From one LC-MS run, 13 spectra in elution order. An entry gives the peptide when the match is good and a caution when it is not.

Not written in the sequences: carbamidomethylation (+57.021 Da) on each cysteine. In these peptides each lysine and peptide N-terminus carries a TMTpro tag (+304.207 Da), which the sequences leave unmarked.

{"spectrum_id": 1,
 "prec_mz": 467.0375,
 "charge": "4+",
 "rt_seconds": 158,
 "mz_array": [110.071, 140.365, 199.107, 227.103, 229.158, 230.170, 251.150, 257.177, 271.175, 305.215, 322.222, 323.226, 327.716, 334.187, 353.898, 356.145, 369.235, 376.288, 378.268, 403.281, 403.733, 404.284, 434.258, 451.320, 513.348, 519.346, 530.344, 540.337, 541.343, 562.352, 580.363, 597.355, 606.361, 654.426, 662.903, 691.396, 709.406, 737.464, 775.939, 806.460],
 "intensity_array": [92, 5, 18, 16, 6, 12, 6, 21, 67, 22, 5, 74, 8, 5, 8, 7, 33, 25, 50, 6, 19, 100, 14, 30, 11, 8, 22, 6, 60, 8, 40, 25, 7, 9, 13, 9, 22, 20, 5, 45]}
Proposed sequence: unknown

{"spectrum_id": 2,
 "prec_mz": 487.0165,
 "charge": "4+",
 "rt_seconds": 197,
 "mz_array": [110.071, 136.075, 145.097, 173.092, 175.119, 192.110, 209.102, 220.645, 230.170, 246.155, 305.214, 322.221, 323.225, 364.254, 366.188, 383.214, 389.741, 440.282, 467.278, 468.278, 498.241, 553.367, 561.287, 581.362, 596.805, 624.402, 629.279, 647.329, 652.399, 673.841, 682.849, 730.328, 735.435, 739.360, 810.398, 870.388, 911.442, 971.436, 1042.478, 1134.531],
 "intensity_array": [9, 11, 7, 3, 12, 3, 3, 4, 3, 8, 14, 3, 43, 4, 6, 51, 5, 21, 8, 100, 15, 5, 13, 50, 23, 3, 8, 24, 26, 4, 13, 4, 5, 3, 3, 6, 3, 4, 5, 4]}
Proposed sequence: no peptide assigned

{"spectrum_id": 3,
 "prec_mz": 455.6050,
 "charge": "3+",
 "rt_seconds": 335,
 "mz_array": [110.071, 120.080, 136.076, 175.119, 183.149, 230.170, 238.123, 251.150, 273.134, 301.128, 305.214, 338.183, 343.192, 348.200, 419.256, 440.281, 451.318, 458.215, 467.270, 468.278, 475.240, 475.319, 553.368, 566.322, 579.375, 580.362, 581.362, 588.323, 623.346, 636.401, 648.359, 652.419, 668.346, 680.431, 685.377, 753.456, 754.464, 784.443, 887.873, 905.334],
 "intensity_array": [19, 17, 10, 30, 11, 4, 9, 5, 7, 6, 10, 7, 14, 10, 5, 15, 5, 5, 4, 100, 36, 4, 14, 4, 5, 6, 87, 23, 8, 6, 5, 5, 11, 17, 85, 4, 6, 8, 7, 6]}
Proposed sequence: no reliable match

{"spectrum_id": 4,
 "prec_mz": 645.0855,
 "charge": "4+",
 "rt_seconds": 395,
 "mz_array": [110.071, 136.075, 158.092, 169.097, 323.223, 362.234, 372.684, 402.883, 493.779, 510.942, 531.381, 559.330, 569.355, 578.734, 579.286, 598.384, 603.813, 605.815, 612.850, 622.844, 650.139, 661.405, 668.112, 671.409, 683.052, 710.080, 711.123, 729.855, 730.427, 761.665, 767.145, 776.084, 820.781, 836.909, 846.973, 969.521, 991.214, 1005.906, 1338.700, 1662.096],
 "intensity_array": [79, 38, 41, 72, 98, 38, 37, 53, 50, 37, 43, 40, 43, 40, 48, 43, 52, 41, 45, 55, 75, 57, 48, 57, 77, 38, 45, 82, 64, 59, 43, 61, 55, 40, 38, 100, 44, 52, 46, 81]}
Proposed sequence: no peptide assigned

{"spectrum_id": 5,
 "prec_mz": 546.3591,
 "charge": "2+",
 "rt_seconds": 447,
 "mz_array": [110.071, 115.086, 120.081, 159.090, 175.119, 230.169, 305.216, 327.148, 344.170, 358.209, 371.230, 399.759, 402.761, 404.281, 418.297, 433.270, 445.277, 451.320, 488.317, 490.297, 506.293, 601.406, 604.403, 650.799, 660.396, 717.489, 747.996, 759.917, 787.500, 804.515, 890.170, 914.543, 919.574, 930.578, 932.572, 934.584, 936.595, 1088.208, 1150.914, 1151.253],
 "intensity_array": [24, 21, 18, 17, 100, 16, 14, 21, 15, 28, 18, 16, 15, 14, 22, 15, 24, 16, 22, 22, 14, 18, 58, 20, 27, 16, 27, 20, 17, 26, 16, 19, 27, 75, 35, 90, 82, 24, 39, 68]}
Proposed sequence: SVLLSLR
Match confidence: 0.65
Close rivals: SVILSLR 0.15; another sequence or form 0.20
The sequence fits with Ile and with Leu.
Peak identities, taking the likeliest candidate: 175.119: y1 | 604.403: b3 | 358.209: y3-NH3 | 804.515: b5 | 488.317: y4 | 601.406: y5 | 717.489: b4 | 305.216: whole tag

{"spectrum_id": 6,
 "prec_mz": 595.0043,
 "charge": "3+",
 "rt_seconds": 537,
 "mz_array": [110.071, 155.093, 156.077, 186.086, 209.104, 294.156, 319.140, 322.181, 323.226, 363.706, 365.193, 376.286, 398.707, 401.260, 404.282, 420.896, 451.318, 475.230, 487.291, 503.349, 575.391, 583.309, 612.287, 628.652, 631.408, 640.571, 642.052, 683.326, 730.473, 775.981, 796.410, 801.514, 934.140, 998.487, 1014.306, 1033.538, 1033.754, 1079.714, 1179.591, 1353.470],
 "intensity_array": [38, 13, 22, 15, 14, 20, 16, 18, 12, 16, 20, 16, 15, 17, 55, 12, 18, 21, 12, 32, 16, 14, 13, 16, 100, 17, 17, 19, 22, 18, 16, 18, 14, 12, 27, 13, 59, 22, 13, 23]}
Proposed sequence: no peptide assigned

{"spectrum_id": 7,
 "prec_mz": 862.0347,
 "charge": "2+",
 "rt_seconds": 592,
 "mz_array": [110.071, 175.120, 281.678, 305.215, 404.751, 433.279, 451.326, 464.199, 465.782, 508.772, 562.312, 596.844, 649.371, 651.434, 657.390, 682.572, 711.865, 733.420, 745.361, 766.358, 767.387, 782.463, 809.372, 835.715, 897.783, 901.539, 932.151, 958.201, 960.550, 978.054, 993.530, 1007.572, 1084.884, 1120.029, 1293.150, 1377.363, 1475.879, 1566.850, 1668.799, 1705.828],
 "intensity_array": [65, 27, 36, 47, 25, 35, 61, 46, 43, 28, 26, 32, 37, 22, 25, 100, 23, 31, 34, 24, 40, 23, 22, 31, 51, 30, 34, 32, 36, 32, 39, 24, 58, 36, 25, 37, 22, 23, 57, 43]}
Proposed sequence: QELGGLGISIK
Match confidence: 0.30
Close rivals: another sequence or form 0.70
Peak identities: 451.326: y1 | 305.215: whole tag | 433.279: b1 | 562.312: b2 | 657.390: b3-H2O | 651.434: y3

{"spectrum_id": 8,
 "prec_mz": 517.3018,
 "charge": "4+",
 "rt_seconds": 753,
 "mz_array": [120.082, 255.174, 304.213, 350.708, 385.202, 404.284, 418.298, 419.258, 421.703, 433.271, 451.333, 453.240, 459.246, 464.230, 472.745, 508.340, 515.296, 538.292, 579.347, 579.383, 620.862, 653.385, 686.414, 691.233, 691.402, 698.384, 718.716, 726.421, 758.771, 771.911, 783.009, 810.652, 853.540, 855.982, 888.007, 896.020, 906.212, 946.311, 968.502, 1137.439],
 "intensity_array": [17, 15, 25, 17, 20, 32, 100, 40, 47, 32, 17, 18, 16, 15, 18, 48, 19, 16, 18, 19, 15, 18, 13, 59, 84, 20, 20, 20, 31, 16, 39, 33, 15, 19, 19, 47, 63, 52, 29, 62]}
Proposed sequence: NPFGNAGLLLGEAGK
Match confidence: 0.45
Close rivals: another sequence or form 0.55
Peak identities: 691.402: y4-NH3 | 508.340: y2 | 419.258: b1 | 579.383: y3 | 120.082: immonium F

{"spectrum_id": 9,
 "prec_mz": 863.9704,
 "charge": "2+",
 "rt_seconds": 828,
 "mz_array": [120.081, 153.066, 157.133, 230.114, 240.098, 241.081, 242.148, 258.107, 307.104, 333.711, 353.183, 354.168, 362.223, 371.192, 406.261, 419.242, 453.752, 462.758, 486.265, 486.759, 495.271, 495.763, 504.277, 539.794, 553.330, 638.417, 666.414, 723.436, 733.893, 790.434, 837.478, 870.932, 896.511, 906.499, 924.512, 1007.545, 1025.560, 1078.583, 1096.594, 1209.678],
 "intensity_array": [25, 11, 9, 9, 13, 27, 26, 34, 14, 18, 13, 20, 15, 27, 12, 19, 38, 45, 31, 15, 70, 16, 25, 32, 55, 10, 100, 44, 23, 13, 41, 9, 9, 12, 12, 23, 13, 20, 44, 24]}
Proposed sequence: unknown

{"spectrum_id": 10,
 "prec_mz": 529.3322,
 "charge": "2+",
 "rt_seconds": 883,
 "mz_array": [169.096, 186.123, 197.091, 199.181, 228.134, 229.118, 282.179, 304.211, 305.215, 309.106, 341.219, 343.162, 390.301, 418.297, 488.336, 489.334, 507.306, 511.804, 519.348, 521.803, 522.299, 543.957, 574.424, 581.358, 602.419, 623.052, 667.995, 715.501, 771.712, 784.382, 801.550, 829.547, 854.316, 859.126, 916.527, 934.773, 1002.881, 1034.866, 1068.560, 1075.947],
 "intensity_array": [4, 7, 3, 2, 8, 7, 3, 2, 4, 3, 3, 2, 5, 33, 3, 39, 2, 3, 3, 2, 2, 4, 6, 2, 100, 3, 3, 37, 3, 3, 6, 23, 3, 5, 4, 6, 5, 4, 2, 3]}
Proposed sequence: none found

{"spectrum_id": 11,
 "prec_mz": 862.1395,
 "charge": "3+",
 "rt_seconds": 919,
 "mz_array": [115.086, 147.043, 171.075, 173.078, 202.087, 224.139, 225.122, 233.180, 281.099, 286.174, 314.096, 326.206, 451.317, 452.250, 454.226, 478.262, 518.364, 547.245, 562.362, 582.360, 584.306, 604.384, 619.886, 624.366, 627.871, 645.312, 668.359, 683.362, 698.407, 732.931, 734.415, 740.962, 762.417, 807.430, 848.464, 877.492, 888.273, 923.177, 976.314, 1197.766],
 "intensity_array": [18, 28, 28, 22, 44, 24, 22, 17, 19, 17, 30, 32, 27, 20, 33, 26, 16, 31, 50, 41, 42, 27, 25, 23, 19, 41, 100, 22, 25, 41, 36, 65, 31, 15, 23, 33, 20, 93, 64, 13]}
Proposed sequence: unidentified

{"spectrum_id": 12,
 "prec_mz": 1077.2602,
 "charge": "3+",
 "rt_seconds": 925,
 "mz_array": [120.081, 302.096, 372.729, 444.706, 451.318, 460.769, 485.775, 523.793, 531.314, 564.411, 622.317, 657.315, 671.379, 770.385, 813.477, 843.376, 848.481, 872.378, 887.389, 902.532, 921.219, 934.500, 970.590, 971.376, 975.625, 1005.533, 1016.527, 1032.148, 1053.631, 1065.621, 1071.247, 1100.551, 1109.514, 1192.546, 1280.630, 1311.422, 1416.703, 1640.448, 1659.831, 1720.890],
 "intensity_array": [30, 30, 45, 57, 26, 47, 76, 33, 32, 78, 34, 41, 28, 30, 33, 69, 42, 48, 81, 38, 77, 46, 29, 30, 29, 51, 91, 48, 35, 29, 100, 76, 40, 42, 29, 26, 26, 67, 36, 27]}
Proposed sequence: ASVVTASSGSALQYDTLISLMEHLK
Match confidence: 0.60
Close rivals: another sequence or form 0.40
Peak identities: 1071.247: precursor-H2O+++ | 564.411: y2 | 902.532: b7-H2O | 813.477: y4-NH3 | 451.318: y1

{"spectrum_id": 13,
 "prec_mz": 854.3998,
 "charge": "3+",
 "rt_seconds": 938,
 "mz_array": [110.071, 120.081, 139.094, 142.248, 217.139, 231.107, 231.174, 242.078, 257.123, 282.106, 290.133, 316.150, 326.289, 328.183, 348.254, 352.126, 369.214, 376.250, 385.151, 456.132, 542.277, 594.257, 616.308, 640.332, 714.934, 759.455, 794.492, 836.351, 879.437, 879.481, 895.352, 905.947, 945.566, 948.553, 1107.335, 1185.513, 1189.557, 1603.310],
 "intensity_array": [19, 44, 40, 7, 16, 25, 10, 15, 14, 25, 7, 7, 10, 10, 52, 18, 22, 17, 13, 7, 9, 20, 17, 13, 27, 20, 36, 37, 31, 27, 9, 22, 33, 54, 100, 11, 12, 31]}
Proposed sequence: no peptide assigned

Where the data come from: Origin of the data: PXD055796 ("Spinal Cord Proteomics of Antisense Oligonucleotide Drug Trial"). Sampled organism(s): Homo sapiens. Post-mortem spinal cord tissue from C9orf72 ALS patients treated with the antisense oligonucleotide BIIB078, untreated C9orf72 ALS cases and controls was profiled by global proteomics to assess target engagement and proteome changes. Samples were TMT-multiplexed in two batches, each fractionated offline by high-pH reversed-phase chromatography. Recorded for this sample: run type: fraction series; material: spinal cord tissue; extract: high-pH reversed-phase peptide fraction; fraction: 23. Cleavage enzyme: trypsin. Spectra were recorded on Orbitrap Astral using HCD fragmentation.